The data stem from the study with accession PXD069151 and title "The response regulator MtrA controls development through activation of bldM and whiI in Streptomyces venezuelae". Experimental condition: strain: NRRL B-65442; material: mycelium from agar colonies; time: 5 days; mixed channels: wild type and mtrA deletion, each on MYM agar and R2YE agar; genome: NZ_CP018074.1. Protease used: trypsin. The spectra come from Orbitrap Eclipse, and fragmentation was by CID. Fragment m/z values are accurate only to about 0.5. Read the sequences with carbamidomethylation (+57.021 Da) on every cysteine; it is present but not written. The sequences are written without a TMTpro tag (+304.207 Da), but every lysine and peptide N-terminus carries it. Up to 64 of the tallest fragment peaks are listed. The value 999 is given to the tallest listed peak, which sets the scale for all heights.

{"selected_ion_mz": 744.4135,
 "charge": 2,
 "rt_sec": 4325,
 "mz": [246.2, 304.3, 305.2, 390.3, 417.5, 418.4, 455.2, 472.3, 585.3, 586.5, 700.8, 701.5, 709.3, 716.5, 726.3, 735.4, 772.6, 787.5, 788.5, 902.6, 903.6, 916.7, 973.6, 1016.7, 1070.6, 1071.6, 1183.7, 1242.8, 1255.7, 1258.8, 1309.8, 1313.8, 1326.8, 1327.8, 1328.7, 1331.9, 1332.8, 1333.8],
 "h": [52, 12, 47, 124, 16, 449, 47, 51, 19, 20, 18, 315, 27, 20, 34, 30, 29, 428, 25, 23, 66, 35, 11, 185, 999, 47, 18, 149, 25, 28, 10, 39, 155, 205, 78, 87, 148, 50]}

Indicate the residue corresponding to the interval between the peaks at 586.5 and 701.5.
Observed 115.0, residue mass 115.0, matched to aspartate (D).

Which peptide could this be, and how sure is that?
  LPADAMLPEAR: 0.99

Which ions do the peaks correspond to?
[(246.2, "y2"), (472.3, "y4"), (716.5, "y6"), (787.5, "y7"), (902.6, "y8"), (973.6, "y9"), (1070.6, "y10"), (418.4, "b1"), (586.5, "b3"), (701.5, "b4"), (772.6, "b5"), (903.6, "b6"), (1016.7, "b7"), (1242.8, "b9"), (1313.8, "b10"), (455.2, "y4-17"), (390.3, "a1"), (735.4, "p-18^2"), (788.5, "y7 13C"), (1071.6, "y10 13C")]

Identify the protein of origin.
glutaryl-CoA dehydrogenase (ETF) (DEJ46_36120, A0A5P2B2A6), residues 229 to 239.

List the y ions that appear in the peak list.
y2, y4, y6, y7, y8, y9 and y10.

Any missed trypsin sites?
No.